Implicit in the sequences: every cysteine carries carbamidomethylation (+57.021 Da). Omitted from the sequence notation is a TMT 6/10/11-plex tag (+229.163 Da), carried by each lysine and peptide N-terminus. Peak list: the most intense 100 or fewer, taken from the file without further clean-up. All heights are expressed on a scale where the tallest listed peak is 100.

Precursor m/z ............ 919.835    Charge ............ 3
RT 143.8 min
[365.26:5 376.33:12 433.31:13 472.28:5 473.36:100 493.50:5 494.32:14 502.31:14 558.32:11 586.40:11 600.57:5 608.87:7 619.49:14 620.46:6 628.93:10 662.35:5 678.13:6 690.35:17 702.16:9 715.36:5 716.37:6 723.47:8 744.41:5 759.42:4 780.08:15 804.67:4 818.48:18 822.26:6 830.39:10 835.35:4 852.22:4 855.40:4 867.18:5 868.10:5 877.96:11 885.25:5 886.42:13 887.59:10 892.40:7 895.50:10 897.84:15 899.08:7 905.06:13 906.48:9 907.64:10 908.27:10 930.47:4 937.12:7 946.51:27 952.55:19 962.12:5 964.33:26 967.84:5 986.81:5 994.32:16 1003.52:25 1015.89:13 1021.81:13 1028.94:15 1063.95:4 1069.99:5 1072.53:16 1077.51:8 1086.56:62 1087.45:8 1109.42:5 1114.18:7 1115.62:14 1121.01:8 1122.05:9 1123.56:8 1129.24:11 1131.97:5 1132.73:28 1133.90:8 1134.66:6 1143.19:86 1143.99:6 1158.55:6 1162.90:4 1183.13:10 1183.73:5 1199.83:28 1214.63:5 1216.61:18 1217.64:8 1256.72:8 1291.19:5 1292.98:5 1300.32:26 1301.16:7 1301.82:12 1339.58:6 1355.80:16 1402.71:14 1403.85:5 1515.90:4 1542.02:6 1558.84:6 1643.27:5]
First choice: YTPVQQGPVGVSVTYGGDHIPK 99%
Modifications: only the fixed ones; Formula: C120[13C]8H199N29[15N]2O36; Theoretical neutral mass: 2756.4903 Da; Cleavages seen: 15 of 21; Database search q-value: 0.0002; Source protein: Filamin A (Flna, A0A8I5ZV49); Protein positions: 937-958; Protein's organism: Rattus norvegicus
Marked peaks: 365.26 (a1), 376.33 (y1), 473.36 (y2), 494.32 (b2), 502.31 (b7++), 558.32 (y8++), 586.40 (y3), 608.87 (y9++), 690.35 (b4 or y18+++), 702.16 (y11++), 723.47 (y4), 780.08 (y13++), 818.48 (b5), 877.96 (y15++), 895.50 (y6), 906.48 (y16++), 946.51 (b6), 952.55 (y7), 1003.52 (b7), 1086.56 (b19++), 1115.62 (y8), 1132.73 (y20++), 1143.19 (b20++), 1216.61 (y9), 1217.64 (y9 M+1), 1256.72 (b10), 1355.80 (b11), 1402.71 (y11), 1403.85 (y11 M+1), 1542.02 (b13), 1558.84 (y13)

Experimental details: The material is from Rattus norvegicus. The sample: strain: Han Wistar (RjHan:WI); time: 12 weeks on diet; diet: CDAA and CSAA animals mixed in one TMT plex. The sample was digested using trypsin. Fragmentation by CID; spectra measured on Orbitrap Fusion Lumos. Fragment tolerance: 0.5 m/z.